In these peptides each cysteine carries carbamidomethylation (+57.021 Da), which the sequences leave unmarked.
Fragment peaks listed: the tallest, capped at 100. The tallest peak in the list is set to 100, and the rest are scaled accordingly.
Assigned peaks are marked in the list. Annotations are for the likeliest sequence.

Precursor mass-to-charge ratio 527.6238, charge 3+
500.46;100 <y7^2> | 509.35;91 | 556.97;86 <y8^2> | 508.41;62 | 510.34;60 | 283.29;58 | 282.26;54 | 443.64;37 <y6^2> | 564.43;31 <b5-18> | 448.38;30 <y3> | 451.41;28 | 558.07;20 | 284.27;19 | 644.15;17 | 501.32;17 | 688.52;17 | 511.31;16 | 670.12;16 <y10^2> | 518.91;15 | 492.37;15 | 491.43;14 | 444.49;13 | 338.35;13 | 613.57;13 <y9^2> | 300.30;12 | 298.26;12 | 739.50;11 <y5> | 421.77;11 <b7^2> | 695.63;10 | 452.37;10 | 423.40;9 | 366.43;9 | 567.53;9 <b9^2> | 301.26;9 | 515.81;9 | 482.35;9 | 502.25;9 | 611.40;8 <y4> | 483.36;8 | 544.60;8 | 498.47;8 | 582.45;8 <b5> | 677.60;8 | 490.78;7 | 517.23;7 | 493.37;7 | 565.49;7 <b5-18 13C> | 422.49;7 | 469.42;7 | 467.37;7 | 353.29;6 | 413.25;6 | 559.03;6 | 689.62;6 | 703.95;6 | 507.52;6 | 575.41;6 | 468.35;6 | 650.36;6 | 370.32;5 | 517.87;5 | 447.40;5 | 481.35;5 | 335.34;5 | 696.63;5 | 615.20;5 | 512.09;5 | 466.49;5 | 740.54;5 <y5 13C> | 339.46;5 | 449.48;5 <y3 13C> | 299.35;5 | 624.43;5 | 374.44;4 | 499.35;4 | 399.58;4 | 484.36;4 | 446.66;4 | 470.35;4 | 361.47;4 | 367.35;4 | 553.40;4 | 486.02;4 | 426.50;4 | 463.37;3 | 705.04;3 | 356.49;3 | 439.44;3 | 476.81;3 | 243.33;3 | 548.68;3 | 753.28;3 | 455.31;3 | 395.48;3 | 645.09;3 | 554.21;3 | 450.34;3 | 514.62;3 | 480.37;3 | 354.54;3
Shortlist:
* ELLLLLM(ox)QYLCR (high, 99%)
Mods: oxidation on M7
Formula: C71H121N17O19S2
Calculated mass: 1579.8466 Da
Observed mass: 1579.850 Da
Order taken from the database: E1-L2, L10-R12

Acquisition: Sample origin: Homo sapiens. Sample conditions: material: carotid atherosclerotic plaque tissue; clinical group: carotid atherosclerosis; method: SDS-PAGE in-gel tryptic digest, label-free LC-MS/MS; fraction: gel band 2. The peptides result from digestion with trypsin. MS/MS fragmentation: CID. MS2 resolution: low (0.5 m/z tolerance).